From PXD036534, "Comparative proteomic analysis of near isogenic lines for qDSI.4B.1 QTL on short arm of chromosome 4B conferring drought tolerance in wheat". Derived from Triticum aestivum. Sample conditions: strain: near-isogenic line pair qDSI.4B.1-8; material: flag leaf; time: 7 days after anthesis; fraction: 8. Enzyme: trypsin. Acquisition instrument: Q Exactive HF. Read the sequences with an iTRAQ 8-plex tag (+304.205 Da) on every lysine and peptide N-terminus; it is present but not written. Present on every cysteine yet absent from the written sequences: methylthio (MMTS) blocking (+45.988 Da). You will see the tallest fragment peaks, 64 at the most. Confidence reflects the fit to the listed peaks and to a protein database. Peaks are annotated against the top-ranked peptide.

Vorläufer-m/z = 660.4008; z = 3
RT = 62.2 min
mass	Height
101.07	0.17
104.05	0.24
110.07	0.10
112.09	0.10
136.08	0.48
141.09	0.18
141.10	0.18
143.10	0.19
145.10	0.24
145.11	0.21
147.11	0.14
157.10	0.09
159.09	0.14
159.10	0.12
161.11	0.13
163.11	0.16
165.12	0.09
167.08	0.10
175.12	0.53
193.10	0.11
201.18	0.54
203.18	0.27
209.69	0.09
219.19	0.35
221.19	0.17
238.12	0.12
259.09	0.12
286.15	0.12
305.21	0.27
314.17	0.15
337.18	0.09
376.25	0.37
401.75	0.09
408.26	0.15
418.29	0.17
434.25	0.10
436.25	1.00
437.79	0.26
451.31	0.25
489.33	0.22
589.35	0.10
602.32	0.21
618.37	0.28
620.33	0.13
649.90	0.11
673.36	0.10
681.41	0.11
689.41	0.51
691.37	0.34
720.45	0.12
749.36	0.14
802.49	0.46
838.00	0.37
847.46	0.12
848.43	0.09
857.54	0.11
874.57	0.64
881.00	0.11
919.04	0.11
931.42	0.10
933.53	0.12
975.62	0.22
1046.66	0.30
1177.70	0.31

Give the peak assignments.
175.12 -> y1+, 874.57 -> y5+, 437.79 -> y5++, 975.62 -> y6+, 1046.66 -> y7+, 1177.70 -> y8+, 589.35 -> y8++, 681.41 -> y10++, 376.25 -> b1+, 489.33 -> b2+, 618.37 -> b3+, 689.41 -> b4+, 802.49 -> b5+, 933.53 -> b6+, 857.54 -> y5-NH3+, 314.17 -> LEA internal, 104.05 -> M immonium, 112.09 -> R-NH3 immonium, 305.21 -> tag ion

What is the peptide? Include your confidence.
ALEALMATPGLKR, 99%

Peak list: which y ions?
y1, y5, y6, y7, y8 and y10.

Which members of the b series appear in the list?
b1, b2, b3, b4, b5 and b6.

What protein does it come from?
Elongation factor Tu (CFC21_092695, A0A9R1LJ63), residues 239 to 251; number of other genes with the same peptide: 2.

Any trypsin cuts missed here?
1 (after K12).